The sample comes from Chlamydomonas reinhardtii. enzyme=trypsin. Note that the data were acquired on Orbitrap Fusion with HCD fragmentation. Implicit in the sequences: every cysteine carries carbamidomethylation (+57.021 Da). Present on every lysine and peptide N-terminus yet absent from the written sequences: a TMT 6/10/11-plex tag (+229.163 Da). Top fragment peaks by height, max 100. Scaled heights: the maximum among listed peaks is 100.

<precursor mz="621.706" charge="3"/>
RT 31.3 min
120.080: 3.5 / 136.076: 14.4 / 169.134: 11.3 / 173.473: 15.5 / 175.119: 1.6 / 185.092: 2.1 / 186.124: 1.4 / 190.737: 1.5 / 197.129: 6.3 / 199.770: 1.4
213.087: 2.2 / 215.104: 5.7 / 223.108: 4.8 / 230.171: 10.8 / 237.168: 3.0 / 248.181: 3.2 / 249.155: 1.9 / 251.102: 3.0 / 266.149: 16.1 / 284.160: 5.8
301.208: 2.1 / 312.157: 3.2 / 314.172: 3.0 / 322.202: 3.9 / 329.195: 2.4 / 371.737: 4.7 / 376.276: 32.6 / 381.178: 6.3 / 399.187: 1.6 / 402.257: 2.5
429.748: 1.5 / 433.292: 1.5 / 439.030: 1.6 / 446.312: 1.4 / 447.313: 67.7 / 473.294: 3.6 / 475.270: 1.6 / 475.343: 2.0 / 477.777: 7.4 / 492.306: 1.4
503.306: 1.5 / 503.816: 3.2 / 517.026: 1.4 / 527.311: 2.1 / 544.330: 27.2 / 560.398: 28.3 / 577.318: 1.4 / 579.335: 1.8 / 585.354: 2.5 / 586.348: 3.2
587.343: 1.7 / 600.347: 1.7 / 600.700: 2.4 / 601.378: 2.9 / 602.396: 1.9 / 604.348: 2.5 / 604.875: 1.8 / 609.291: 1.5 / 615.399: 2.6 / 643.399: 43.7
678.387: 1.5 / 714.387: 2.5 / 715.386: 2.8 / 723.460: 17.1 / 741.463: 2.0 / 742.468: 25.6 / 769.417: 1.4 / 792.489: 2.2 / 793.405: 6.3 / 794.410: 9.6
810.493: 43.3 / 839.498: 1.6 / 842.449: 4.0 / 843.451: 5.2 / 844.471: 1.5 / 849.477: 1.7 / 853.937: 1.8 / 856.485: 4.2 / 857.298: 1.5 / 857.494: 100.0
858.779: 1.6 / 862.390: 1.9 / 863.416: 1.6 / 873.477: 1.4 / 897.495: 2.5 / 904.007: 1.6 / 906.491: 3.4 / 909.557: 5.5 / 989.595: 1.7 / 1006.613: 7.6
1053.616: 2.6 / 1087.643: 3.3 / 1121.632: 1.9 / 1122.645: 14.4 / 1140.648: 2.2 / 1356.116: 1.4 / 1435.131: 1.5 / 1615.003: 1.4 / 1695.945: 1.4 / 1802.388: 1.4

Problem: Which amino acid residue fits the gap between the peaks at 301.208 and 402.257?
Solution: Measured gap 101.049 versus residue mass 101.048: a match to threonine (T).

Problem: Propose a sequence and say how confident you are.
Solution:
  ATAAVVDPVSYLAK: 99%

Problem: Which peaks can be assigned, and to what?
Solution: immonium Y 136.08, internal-PV-CO 169.13, internal-DP-CO 185.09, internal-PV 197.13, internal-DP 213.09, internal-VD 215.10, internal-SY-CO 223.11, whole tag 230.17, internal-SY 251.10, internal-PVS-H2O 266.15, internal-PVS 284.16, b1 301.21, internal-VDP 312.16, internal-VVD 314.17, y1 376.28, internal-DPVS 399.19, b2 402.26, y2 447.31, b3 473.29, y7²⁺ 503.82, b4 544.33, y3 560.40, a5 615.40, b5 643.40, y4 723.46, b6 742.47, y5-H2O 792.49, y5 810.49, b7 857.49, y6 909.56, y7-NH3 989.60, y7 1006.61, b9 1053.62, y8 1121.63, b10-H2O 1122.65, b10 1140.65

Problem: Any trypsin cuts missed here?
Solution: Zero.

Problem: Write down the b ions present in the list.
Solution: b1, b2, b3, b4, b5, b6, b7, b9 and b10.

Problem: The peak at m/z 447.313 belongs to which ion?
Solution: The ion y2 accounts for m/z 447.313: the last 2 residues (AK), charge 1+.

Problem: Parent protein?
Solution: Sulfotransferase (CHLRE_04g230732v5, A0A2K3DV06), residues 37 to 50.